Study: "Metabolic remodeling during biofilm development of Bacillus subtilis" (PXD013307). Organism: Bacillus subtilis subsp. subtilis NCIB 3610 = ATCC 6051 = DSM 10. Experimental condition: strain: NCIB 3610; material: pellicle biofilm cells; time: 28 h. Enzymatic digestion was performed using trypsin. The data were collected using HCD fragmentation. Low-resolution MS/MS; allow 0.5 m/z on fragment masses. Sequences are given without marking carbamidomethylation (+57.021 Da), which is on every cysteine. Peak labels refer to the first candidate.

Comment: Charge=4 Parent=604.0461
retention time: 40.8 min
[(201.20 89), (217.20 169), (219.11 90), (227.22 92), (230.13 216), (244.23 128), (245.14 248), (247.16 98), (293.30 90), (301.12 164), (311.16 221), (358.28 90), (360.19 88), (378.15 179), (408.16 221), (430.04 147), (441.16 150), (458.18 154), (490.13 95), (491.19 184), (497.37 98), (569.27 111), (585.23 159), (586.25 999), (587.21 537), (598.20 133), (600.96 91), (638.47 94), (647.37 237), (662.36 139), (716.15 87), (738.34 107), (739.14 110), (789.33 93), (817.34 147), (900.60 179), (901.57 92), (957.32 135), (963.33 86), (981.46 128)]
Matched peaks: {"y4": 585.23, "y4^2": 293.30, "y5 +M": 716.15, "y6 +T": 817.34, "y15^2": 900.60, "y16^2 +I": 957.32, "y16^3": 638.47, "b2 +SI": 201.20, "a6": 586.25, "b4 or y3-H2O": 430.04}
Top candidate: SINDAIADRPDDLTVTMHICR
Conf.: high
Modified residues: only the fixed ones
Formula: C99H165N31O35S2
Calculated mass: 2412.1526 Da
Mass error: +1.1 ppm
Matched intensity: 32%
Bonds covered: 6 of 20
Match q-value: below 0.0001
Protein: Uncharacterized protein YxjG (yxjG, P42318)
Precursor neutral mass: 2412.155 Da
Residues the ladder does not order: S1-I2, N3-A5, A7-V15, H18-R21